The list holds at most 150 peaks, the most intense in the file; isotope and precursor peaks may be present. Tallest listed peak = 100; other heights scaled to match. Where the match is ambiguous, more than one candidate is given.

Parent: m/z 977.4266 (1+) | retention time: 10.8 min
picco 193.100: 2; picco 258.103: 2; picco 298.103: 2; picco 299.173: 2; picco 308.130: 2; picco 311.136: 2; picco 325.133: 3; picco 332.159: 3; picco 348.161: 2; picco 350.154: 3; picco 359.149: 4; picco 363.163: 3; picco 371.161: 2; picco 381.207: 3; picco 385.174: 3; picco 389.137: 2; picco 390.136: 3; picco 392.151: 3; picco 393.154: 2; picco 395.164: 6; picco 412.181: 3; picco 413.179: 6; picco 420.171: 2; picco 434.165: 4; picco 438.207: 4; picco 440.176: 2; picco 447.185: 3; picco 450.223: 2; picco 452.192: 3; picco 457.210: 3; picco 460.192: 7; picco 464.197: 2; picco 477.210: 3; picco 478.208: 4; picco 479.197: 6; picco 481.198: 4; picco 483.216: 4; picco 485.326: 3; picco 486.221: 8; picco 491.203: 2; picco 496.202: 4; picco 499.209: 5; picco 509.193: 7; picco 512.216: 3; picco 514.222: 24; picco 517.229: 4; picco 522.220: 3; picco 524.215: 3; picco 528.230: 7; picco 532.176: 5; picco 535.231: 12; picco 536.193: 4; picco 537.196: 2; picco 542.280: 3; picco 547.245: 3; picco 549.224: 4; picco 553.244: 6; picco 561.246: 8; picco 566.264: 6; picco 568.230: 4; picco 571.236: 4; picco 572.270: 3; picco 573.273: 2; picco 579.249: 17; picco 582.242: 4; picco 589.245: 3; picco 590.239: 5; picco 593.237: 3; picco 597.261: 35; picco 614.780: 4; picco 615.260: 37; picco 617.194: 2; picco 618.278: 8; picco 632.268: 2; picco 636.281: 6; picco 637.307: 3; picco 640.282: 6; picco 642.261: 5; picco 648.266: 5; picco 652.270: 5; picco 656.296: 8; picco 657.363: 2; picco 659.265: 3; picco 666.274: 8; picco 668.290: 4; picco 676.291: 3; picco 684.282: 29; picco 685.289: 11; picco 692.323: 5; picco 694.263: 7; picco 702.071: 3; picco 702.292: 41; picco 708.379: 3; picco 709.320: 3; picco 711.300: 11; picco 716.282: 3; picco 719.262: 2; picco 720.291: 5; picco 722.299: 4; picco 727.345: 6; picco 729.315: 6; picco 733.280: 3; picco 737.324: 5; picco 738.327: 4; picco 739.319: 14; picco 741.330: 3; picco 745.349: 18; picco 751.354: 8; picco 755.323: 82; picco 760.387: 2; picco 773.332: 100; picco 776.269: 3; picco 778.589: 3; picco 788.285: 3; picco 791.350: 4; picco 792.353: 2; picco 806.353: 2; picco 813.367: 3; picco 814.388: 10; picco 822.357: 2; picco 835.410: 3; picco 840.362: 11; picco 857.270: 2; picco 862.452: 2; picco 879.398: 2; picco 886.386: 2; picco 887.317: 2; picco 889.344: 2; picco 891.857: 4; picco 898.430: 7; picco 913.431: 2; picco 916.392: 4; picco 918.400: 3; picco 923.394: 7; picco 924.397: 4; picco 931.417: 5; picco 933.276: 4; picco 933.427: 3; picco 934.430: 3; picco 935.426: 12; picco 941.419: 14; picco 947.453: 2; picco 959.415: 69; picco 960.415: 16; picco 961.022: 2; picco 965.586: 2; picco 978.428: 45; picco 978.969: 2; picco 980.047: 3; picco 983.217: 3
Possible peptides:
  HTSSTTSAW (confidence 0.99)
Explained intensity: 47% | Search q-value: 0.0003 | Species: Homo sapiens
Peaks accounted for: y3+ = 363.163, y4+ = 464.197, y6+ = 652.270, y7+ = 739.319, y8+ = 840.362, b4+ = 413.179, b5+ = 514.222, b6+ = 615.260, b7+ = 702.292, b8+ = 773.332, y5-H2O+ = 547.245, y8-H2O+ = 822.357, b4-H2O+ = 395.164, b5-H2O+ = 496.202, b6-H2O+ = 597.261, b7-H2O+ = 684.282, b8-H2O+ = 755.323, a4+ = 385.174, a5+ = 486.221, precursor-H2O+ = 959.415, b7-H2O+ M+1 = 685.289, precursor-H2O+ M+1 = 960.415

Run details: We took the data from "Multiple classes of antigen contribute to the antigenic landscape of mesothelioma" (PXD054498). The sample derives from Homo sapiens. Sample conditions: material: pleural effusion cells; clinical group: epithelioid malignant pleural mesothelioma; extract: HLA class I peptides (W6/32 immunoprecipitation). No protease was used to prepare these peptides. Acquisition was done on Bruker Daltonics timsTOF series.